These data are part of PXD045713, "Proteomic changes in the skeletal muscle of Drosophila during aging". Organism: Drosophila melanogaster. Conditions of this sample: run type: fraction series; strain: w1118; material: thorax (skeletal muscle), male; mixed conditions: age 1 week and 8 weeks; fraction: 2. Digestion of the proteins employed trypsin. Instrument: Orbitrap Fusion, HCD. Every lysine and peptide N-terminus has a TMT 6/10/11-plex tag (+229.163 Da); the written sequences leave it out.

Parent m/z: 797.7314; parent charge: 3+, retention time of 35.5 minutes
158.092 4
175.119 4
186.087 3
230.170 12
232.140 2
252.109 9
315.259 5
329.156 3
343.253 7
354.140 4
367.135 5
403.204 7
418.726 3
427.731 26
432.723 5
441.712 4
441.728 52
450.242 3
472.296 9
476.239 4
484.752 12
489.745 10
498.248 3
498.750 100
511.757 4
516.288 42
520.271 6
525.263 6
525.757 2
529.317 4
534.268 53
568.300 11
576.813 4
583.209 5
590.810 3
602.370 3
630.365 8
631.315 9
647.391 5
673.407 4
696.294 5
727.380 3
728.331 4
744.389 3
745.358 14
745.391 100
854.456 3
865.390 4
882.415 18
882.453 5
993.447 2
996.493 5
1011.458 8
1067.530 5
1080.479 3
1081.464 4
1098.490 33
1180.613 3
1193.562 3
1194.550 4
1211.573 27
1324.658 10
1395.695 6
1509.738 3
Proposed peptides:
* IEGTDHNAIISEHNDLGNGR [secure, 99%]
Mods: only the fixed ones
Monoisotopic mass: 2390.1778 Da
Explained intensity: 87%
Bonds covered: 18 of 19
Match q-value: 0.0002
Taxon: Drosophila melanogaster
Neutral mass: 2390.172 Da
Peak assignments: 175.119 is y1+ +R; 232.140 is y2+ +G; 403.204 is y4+ +GN; 516.288 is y5+ +L; 631.315 is y6+ +D; 745.358 is y7+ +N; 882.415 is y8+ +H; 441.712 is y8++; 1011.458 is y9+ +E; 1098.490 is y10+ +S; 1211.573 is y11+ +I; 1324.658 is y12+ +I; 1395.695 is y13+ +A; 1509.738 is y14+ +N; 343.253 is b1+ +I; 472.296 is b2+ +E; 529.317 is b3+ +G; 630.365 is b4+ +T; 745.391 is b5+ +D; 882.453 is b6+ +H; 441.728 is b6++; 996.493 is b7+ +N; 498.750 is b7++; 1067.530 is b8+ +A; 534.268 is b8++; 1180.613 is b9+ +I; 590.810 is b9++; 158.092 is y1-NH3+; 329.156 is y3-NH3+; 728.331 is y7-NH3+; 865.390 is y8-NH3+; 993.447 is y9-H2O+; 1080.479 is y10-H2O+; 1081.464 is y10-NH3+; 1193.562 is y11-H2O+; 1194.550 is y11-NH3+; 727.380 is b5-H2O+; 432.723 is b6-H2O++; 489.745 is b7-H2O++; 525.263 is b8-H2O++; 525.757 is b8-NH3++; 315.259 is a1+; 602.370 is a4+; 854.456 is a6+; 186.087 is internal-NA; 252.109 is internal-HN; 354.140 is internal-TDH; 367.135 is internal-DHN; 230.170 is whole tag